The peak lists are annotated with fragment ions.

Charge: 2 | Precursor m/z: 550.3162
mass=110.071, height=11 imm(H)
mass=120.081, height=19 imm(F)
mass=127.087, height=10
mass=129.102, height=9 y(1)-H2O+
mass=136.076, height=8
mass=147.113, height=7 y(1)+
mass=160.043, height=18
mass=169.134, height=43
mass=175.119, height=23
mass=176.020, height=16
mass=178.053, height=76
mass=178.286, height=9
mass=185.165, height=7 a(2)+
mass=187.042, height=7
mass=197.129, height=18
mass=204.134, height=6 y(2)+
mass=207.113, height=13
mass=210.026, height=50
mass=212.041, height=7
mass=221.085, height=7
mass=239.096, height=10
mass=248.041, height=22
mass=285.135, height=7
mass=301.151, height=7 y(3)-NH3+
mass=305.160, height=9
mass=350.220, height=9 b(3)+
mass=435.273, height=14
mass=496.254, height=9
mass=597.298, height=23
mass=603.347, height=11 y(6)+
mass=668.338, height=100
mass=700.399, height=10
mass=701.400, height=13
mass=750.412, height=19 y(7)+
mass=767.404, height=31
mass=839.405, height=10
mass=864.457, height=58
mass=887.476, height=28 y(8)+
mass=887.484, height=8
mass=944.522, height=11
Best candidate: VLHFTALNGK - 0.90
Calculated monoisotopic mass: 1098.6186 Da; Mass error: -0.7 ppm; Cleavages seen: 5 of 9; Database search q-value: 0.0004; Precursor neutral mass: 1098.618 Da

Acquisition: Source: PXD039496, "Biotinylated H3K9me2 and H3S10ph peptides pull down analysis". The sample analysed here came from Mus musculus. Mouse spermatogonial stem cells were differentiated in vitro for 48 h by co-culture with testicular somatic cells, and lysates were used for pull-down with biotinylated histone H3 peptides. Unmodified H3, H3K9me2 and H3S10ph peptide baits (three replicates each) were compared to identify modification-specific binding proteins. Recorded for this sample: strain: EGFP-SSC cell line; material: spermatogonial stem cell lysate; treatment: H3K9me2 peptide bait; time: 48 h differentiation co-culture; extract: biotin-streptavidin peptide pull-down, on-bead digest. Protease: trypsin. Mass spectrometer: Orbitrap Fusion Lumos. The software merged each recognised isotope cluster into one peak at charge 1.